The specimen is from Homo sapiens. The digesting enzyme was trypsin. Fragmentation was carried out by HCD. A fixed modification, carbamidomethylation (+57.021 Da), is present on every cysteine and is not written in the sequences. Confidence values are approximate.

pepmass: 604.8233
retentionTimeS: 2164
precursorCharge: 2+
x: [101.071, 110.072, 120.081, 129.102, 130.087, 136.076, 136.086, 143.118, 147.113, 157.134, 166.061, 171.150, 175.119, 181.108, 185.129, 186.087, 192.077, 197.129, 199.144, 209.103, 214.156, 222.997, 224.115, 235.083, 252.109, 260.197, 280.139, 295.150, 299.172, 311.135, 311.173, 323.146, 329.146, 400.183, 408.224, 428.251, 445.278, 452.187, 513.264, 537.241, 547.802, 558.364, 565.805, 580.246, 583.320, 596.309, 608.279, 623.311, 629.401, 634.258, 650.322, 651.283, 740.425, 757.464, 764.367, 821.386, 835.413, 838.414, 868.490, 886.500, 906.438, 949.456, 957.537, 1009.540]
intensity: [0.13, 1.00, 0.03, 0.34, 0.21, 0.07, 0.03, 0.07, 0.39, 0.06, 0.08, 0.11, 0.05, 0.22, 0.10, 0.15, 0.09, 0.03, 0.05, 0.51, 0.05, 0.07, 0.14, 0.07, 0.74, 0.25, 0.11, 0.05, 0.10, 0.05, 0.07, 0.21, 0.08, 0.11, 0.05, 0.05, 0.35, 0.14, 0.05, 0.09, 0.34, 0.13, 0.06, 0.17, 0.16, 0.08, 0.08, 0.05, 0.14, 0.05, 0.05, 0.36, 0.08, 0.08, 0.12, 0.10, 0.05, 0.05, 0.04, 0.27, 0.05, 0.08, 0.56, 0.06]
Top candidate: [+43.0058]-AHAEQAIGQLK (confidence 99%)
Modifications: carbamylation on the N-terminus
Taxon: Homo sapiens
Order taken from the database: none
Peak annotations:
147.113,y1
260.197,y2
445.278,y4
558.364,y5
629.401,y6
757.464,y7
886.500,y8
957.537,y9
547.802,y10(2+)
252.109,b2
323.146,b3
452.187,b4
580.246,b5
651.283,b6
764.367,b7
821.386,b8
949.456,b9
129.102,y1-H2O
130.087,y1-NH3
428.251,y4-NH3
740.425,y7-NH3
868.490,y8-H2O
634.258,b6-NH3
224.115,a2
295.150,a3
596.309,precursor-NH3(2+)
157.134,int AI-CO
181.108,int HA-CO
185.129,int AI
186.087,int GQ
209.103,int HA
299.172,int IGQ
311.135,int AEQ-H2O
329.146,int AEQ
400.183,int AEQA
101.071,immonium Q
110.072,immonium H